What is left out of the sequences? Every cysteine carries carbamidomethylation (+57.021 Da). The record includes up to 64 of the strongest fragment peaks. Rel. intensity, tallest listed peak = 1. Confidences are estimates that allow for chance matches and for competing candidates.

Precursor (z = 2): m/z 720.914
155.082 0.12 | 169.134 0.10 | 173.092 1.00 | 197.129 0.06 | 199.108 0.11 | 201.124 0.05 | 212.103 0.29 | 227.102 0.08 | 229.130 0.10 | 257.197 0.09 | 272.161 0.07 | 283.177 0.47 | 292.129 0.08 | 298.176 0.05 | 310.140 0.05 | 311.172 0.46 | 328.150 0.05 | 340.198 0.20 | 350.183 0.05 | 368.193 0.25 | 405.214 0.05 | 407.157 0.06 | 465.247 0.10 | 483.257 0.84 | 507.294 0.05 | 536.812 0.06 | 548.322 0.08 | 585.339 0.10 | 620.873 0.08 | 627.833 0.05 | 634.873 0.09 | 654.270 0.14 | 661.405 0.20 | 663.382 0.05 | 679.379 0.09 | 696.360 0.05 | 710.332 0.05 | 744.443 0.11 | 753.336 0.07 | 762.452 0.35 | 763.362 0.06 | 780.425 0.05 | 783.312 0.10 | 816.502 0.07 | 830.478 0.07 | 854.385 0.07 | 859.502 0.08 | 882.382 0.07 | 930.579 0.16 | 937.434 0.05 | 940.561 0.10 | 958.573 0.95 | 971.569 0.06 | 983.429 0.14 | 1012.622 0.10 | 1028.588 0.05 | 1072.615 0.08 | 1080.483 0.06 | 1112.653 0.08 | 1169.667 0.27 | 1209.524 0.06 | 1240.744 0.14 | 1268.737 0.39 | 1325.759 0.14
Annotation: y2-18 at 155.082; internal PV-28 at 169.134; y2 at 173.092; internal PV at 197.129; internal TP at 199.108; internal PGG at 212.103; b2 at 257.197; y3 at 272.161; internal AGY at 292.129; internal TPV at 298.176; y4-18 at 311.172; internal PGGVG at 368.193; internal AGYI at 405.214; y6 at 483.257; internal PVPGGV at 507.294; b5 at 548.322; b12^2+ at 585.339; b13^2+ at 634.873; b6 at 661.405; b14^2+ at 663.382; y8 at 679.379; b7-18 at 744.443; b7 at 762.452; y9 at 780.425; b8 at 859.502; a9 at 930.579; b9-18 at 940.561; b9 at 958.573; b11 at 1112.653; b12 at 1169.667; a13 at 1240.744; b13 at 1268.737; b14 at 1325.759
Possible sequences:
- KKAGYITPVPGGVGP (0.99)
Calculated mass: 1439.8136 Da | Intensity explained: 72% | Backbone bonds with an ion: 10 of 14 | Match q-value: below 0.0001 | Protein's organism: Mus musculus | Precursor neutral mass: 1439.813 Da | Order taken from the database: A3-Y5, P10-G11

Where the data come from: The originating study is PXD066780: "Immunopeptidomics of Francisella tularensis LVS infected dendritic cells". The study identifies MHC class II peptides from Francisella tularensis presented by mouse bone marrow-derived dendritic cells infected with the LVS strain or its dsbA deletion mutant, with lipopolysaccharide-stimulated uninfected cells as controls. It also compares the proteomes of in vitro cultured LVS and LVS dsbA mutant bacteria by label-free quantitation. Measurement was carried out with no protease digestion. MS used: Q Exactive.